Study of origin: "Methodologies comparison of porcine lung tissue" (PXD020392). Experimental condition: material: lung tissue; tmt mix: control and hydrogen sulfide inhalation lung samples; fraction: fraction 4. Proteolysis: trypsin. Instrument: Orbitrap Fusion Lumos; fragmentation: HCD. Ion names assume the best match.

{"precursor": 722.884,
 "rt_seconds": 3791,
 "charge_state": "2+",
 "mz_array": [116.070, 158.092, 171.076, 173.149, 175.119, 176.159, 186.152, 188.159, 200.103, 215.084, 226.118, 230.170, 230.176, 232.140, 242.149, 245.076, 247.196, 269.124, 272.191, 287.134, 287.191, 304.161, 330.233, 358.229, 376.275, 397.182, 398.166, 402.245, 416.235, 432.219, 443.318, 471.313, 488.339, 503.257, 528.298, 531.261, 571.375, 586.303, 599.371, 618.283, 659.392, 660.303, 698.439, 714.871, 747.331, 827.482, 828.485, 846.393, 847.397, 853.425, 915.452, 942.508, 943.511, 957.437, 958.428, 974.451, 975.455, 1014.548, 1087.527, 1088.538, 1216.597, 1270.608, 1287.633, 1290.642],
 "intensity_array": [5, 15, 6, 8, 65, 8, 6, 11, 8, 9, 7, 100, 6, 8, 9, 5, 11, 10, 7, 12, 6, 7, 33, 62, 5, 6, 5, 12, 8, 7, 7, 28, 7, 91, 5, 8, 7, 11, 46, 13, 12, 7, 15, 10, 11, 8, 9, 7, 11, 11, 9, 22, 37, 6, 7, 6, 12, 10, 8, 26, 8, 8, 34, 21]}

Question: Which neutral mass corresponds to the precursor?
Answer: First m/z − 1.00728, then × 2: 1443.753 Da.

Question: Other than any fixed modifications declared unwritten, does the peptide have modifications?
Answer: Yes, record a TMT 6/10/11-plex tag on the N-terminus.

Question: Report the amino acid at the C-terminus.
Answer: R (arginine).

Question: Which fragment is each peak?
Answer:
y1 +R 175.119
y2 +E 304.161
y3 +Q 432.219
y4 +A 503.257
y5 +D 618.283
y6 +E 747.331
y7 +V 846.393
y8 +Q 974.451
y9 +L 1087.527
b1 +(tmt)-Q 358.229
b2 +L 471.313
b3 +Q 599.371
b4 +V 698.439
b5 +E 827.482
b6 +D 942.508
y1-NH3 158.092
y2-NH3 287.134
a1 330.233
a2 443.318
a3 571.375
int. AQ 200.103
int. LQ 242.149
int. ED 245.076
tag ion 230.170

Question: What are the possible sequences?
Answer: (tmt)-QLQVEDAQER 0.99

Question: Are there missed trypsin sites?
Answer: None present.

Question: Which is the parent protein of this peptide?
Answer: SH3 and multiple ankyrin repeat domains protein 3 (A0A8D1INV5), residues 1033 to 1042 (not unique: other genes encoding it, 19).

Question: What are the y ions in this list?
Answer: y1, y2, y3, y4, y5, y6, y7, y8 and y9.